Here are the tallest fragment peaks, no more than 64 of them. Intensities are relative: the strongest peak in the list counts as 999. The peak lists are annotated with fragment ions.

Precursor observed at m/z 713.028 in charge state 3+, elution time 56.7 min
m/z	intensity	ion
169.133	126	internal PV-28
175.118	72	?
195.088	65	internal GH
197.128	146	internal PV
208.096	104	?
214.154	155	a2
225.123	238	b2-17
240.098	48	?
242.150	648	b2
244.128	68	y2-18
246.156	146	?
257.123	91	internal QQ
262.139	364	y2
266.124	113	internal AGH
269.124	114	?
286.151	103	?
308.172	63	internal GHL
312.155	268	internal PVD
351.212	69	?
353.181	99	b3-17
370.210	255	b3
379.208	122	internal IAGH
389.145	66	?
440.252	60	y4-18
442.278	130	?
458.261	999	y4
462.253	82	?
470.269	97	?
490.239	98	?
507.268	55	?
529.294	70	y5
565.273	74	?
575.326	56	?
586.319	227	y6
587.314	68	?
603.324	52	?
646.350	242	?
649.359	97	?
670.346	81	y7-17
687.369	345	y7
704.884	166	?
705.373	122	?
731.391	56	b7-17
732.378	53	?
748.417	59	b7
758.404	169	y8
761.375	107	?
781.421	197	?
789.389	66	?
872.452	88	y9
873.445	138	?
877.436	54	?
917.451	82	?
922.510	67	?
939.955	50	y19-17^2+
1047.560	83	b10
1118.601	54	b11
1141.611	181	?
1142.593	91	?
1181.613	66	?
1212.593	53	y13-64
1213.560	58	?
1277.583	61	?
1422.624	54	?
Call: LQQIAGHLADAM(+15.99)NATGAPVDK (confidence 99%)
Modifications: oxidation on M12
Theoretical neutral mass: 2136.0634 Da
Explained intensity: 61%
Backbone bonds with an ion: 12 of 20
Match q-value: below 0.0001
Precursor neutral mass: 2136.062 Da
Order not fixed by the main ion series: L1-Q2, I4-H7, L8-D10, P18-V19, D20-K21

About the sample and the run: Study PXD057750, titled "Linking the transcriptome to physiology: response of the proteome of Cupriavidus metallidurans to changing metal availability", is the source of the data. The sample analysed here came from Cupriavidus metallidurans CH34. Recorded for this sample: medium: Tris-buffered mineral salt medium with sodium gluconate. Proteins were proteolysed with trypsin. The mass spectrometer used was Orbitrap Exploris 480, with HCD as the fragmentation method.